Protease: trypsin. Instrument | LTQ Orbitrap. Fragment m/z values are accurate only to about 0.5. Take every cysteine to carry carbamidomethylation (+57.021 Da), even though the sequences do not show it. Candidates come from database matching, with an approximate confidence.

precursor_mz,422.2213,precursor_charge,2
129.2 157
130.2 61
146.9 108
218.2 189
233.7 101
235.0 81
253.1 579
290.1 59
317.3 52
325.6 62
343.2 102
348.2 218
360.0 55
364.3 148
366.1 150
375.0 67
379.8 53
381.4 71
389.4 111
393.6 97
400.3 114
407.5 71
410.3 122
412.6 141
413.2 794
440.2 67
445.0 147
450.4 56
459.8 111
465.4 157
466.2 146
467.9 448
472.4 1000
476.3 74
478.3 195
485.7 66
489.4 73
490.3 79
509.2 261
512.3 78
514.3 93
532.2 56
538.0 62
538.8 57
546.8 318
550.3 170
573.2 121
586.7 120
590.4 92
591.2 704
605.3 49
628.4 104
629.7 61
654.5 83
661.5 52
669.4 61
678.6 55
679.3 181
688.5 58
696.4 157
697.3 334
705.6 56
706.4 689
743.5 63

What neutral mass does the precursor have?
The calculation (m/z − 1.00728) × 2 returns 842.428 Da.

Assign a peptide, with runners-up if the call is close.
HDLPSFK
Estimated confidence: 99%

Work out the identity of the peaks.
381.4: y3
478.3: y4
591.2: y5
706.4: y6
253.1: b2
366.1: b3
550.3: b5
697.3: b6
129.2: y1-H2O
235.0: b2-H2O
348.2: b3-H2O
532.2: b5-H2O
679.3: b6-H2O
413.2: precursor-H2O++

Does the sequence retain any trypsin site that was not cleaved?
No missed sites.

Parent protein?
Retrotransposon protein, putative, Ty1-copia subclass (LOC_Os03g64080, Q10AB7), residues 972 to 978 (shared; other genes: 2).

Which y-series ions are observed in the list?
y3, y4, y5 and y6.

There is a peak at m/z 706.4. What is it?
Assignment for m/z 706.4: y6, i.e. the last 6 residues (DLPSFK), charge 1+.